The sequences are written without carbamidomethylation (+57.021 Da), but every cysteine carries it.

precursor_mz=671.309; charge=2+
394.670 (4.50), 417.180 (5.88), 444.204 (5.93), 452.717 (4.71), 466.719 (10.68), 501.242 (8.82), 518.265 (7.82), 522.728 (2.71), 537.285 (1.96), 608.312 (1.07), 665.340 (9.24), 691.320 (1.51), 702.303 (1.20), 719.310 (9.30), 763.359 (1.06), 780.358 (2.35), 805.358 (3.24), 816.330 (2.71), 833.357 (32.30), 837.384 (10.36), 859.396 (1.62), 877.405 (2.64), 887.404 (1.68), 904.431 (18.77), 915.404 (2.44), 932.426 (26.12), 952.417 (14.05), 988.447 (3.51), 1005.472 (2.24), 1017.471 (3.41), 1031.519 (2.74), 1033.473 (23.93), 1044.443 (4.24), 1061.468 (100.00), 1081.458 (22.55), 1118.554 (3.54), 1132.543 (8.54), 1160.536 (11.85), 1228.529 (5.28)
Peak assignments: 501.242 [b4], 719.310 [b5], 833.357 [b6], 417.180 [b6++], 932.426 [b7], 466.719 [b7++], 1061.468 [b8], 1160.536 [b9], 952.417 [y7-NH3], 1081.458 [y8-NH3], 816.330 [b6-NH3], 915.404 [b7-NH3], 1044.443 [b8-NH3], 522.728 [b8-NH3++], 691.320 [a5], 805.358 [a6], 904.431 [a7], 1033.473 [a8], 1132.543 [a9]
Candidates:
1. RSEQW[+31.9898]NVEVY - probable
Matched intensity: 80%
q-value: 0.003
Observed mass: 1340.603 Da
Order not fixed by the main ion series: R1-Q4

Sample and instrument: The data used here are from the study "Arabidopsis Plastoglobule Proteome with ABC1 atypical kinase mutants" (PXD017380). Species: Arabidopsis thaliana. Recorded for this sample: strain: Col-0; time: 2.5 weeks growth; medium: soil, 16 hour photoperiod. Digestion protease: trypsin. Instrument for these spectra: Q Exactive.